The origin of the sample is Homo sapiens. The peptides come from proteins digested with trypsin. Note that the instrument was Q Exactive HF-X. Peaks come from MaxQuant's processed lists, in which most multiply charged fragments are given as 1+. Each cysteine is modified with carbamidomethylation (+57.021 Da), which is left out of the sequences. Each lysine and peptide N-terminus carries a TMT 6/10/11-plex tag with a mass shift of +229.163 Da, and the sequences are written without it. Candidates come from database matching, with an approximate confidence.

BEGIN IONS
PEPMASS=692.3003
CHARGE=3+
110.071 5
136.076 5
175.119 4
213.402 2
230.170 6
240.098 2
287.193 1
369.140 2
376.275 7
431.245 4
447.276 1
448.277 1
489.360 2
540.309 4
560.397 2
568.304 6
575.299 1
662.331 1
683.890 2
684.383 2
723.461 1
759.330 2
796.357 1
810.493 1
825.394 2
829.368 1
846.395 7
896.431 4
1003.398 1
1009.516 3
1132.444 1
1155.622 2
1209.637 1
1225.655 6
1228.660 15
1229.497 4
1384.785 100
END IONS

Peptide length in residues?
14 residues.

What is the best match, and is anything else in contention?
SNHYDPEEDEEYYR (0.99)

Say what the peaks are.
b5 at 846.395 | tag ion at 230.170 | b3 at 568.304 | imm. Y at 136.076 | imm. H at 110.071 | a3 at 540.309 | b2 at 431.245 | y9 at 1229.497 | y1 at 175.119 | y5 at 759.330 | b5-NH3 at 829.368 | y7 at 1003.398 | y8 at 1132.444

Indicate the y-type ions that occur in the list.
y1, y5, y7, y8 and y9.

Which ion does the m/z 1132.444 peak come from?
It is y8 at m/z 1132.444: the last 8 residues (EEDEEYYR), charge 1+.